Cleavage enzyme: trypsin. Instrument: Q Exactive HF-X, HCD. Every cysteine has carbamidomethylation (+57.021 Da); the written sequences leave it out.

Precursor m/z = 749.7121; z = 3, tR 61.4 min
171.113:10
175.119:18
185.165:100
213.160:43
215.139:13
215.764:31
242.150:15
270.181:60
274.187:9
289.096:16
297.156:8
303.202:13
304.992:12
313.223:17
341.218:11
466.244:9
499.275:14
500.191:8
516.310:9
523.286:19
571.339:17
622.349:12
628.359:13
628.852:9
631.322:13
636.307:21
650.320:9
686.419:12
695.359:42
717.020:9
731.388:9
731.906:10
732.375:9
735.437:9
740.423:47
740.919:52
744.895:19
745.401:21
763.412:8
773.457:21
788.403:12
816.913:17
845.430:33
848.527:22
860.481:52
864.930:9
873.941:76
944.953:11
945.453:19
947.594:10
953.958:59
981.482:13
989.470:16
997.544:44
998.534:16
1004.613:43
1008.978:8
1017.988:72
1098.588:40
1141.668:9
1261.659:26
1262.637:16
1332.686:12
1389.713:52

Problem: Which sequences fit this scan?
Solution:
- VLGACGGGSVGAYTHSSGIELVR (99%)

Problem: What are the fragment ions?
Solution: 175.119 y1+, 274.187 y2+, 516.310 y4+, 686.419 y6+, 773.457 y7+, 860.481 y8+, 997.544 y9+, 499.275 y9++, 1098.588 y10+, 1261.659 y11+, 631.322 y11++, 1332.686 y12+, 1389.713 y13+, 695.359 y13++, 744.895 y14++, 788.403 y15++, 816.913 y16++, 845.430 y17++, 873.941 y18++, 953.958 y19++, 989.470 y20++, 1017.988 y21++, 213.160 b2+, 270.181 b3+, 341.218 b4+, 864.930 y18-H2O++, 944.953 y19-H2O++, 945.453 y19-NH3++, 1008.978 y21-H2O++, 185.165 a2+, 313.223 a4+, 171.113 internal LG, 242.150 internal LGA, 289.096 internal GAC, 745.401 y14++ 13C

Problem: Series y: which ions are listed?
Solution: y1, y2, y4, y6, y7, y8, y9, y10, y11, y12, y13, y14, y15, y16, y17, y18, y19, y20 and y21.

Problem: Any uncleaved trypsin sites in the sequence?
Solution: None.